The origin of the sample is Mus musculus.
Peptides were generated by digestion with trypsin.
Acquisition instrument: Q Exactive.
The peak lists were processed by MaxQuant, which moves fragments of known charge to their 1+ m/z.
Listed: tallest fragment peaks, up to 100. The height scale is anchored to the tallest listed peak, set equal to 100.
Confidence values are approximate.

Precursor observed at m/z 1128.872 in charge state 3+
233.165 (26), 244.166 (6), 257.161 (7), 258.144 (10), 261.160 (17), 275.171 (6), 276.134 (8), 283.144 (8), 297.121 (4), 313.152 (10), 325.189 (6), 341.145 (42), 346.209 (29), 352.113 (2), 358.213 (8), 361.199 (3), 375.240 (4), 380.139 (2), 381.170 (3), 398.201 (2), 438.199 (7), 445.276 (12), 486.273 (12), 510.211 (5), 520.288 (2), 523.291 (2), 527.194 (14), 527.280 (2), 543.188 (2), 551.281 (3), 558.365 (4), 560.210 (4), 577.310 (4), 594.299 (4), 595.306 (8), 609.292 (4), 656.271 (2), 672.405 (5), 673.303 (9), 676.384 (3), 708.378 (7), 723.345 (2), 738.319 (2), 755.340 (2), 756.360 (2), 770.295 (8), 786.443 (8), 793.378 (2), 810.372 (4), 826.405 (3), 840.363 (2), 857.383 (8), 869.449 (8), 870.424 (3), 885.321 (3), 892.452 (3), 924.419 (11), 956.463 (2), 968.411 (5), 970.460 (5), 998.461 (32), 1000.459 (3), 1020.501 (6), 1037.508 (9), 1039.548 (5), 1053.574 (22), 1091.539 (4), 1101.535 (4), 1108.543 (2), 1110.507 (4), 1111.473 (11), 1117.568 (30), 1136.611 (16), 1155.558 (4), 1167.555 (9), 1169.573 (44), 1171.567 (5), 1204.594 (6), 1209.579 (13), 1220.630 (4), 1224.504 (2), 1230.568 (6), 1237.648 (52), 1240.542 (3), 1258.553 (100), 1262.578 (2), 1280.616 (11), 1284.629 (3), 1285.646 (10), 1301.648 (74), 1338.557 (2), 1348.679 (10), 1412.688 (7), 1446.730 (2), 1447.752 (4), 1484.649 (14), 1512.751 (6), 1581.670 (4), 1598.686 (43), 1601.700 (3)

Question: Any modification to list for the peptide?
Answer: Yes, the peptide bears oxidation on M22.

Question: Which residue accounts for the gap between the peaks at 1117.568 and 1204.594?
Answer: Gap of 87.026 observed, consistent with residue mass 87.032 for serine (S).

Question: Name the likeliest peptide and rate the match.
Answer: FILDGWHEMEPENPLFQPSPSM[Oxidation]NNLVAQK
Confidence: near certain, 99%
Also possible: -

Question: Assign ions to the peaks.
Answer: y2 (275.171), y3 (346.209), y4 (445.276), y5 (558.365), y6 (672.405), y7 (786.443), y9 (1020.501), y10 (1117.568), y11 (1204.594), y12 (1301.648), b2 (261.160), b8 (998.461), b10 (1258.553), b12 (1484.649), b13 (1598.686), y2-H2O (257.161), y2-NH3 (258.144), y10-CH4SO (1053.574), y11-NH3++ (594.299), y12-CH4SO (1237.648), y12-NH3 (1284.629), y13-NH3 (1412.688), b10-H2O (1240.542), b13-NH3 (1581.670), a2 (233.165), a10 (1230.568), int. FQ (276.134), int. QPS (313.152), int. NPL (325.189), int. PEN (341.145), int. PLF (358.213), int. GWH (381.170), int. PENP (438.199), int. PLFQ (486.273), int. GWHE (510.211), int. HEME (527.194), int. PENPL (551.281), int. PSM[Oxidation]NN (560.210)

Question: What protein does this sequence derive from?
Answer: Hydroxyacyl-coenzyme A dehydrogenase, mitochondrial (Hadh, Q61425), residues 272 to 300.